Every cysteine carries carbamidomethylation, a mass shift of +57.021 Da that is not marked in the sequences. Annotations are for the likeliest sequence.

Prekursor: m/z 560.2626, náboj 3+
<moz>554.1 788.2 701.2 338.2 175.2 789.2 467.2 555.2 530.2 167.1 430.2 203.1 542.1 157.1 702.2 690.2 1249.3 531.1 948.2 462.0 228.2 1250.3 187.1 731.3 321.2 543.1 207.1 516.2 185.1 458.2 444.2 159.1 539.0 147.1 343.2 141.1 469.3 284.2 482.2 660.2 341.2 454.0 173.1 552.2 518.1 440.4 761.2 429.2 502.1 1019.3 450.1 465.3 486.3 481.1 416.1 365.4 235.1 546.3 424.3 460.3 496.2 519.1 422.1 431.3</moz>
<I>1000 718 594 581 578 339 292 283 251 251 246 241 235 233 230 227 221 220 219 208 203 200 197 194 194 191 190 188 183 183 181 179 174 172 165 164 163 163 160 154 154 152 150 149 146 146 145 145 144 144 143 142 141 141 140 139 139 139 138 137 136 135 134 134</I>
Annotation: y4 554.1, y6 788.2, y5 701.2, y2 338.2, y1 175.2, y3 467.2, y4 13C 555.2, b4 430.2, b2 203.1, y1-H2O 157.1, y5 13C 702.2, y10 1249.3, y7 948.2, y10 13C 1250.3, b7 731.3, b6 660.2, y8 1019.3, y3-NH3 450.1
Best candidate: TTVKTEACSFSEYR
Posterior probability: 99%
Other contenders: none in contention
PTMs: only the fixed ones
Elemental formula: C71H111N19O26S
Theoretical neutral mass: 1677.7668 Da
Precursor error: -0.5 ppm
Backbone bonds with an ion: 10 of 13
Observed mass: 1677.766 Da
Order not shown by the fragments: V3-K4, T5-E6

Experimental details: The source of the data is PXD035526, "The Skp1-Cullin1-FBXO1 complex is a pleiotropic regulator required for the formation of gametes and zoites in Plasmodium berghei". Biological source: Plasmodium berghei anka. Experimental condition: strain: ANKA; extract: anti-HA co-immunoprecipitation. Fragment masses are of low resolution, good to about 0.5 m/z.